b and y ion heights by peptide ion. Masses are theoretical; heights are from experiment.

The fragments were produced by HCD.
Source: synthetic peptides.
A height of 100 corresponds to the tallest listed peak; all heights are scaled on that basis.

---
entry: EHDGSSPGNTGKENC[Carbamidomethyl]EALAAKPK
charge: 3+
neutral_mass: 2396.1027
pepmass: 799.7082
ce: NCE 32
x: [147.113, 244.166, 267.109, 372.261, 382.136, 439.157, 443.298, 514.335, 526.189, 613.221, 615.811, 627.419, 648.776, 679.858, 698.456, 708.369, 758.893, 767.295, 815.914, 827.499, 844.425, 850.334, 881.338, 885.853, 892.952, 936.468, 942.395, 977.913, 979.984, 982.386, 987.529, 1008.494, 1013.432, 1039.408, 1066.008, 1077.479, 1101.572, 1230.615, 1358.710, 1415.731]
rel_int: [10, 100, 70, 17, 21, 5, 12, 12, 8, 14, 2, 9, 2, 2, 10, 4, 7, 3, 3, 6, 4, 4, 6, 5, 46, 13, 6, 3, 6, 4, 6, 23, 5, 5, 35, 3, 9, 12, 2, 4]
ion: ["y1", "y2", "b2", "y3", "b3", "b4", "y4", "y5", "b5", "b6", "y11++", "y6", "b13++", "y12++", "y7", "y13++", "y14++", "b8", "y15++", "y8", "y16++", "b16++", "b9", "b17++", "y17++", "y18++", "b18++", "b19++", "y19++", "b10", "y9", "y20++", "b20++", "b11", "y21++", "b21++", "y10", "y11", "y12", "y13"]

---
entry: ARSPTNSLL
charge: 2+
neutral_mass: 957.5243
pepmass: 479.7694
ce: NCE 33
x: [132.102, 228.146, 245.186, 314.164, 315.178, 357.680, 414.222, 513.278, 627.321, 714.353, 827.437]
rel_int: [21, 3, 8, 3, 4, 21, 2, 14, 28, 100, 23]
ion: ["y1", "b2", "y2", "b6++", "b3", "b7++", "b8++", "b5", "b6", "b7", "b8"]

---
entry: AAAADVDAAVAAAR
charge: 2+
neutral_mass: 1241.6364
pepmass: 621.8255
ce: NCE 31
x: [143.081, 175.119, 214.119, 246.156, 285.156, 317.193, 388.230, 400.183, 487.299, 499.251, 558.336, 614.278, 629.373, 685.315, 744.400, 756.352, 843.468, 958.495, 1029.532, 1100.569]
rel_int: [56, 7, 82, 6, 20, 11, 29, 28, 25, 10, 34, 7, 40, 4, 100, 2, 38, 57, 27, 12]
ion: ["b2", "y1", "b3", "y2", "b4", "y3", "y4", "b5", "y5", "b6", "y6", "b7", "y7", "b8", "y8", "b9", "y9", "y10", "y11", "y12"]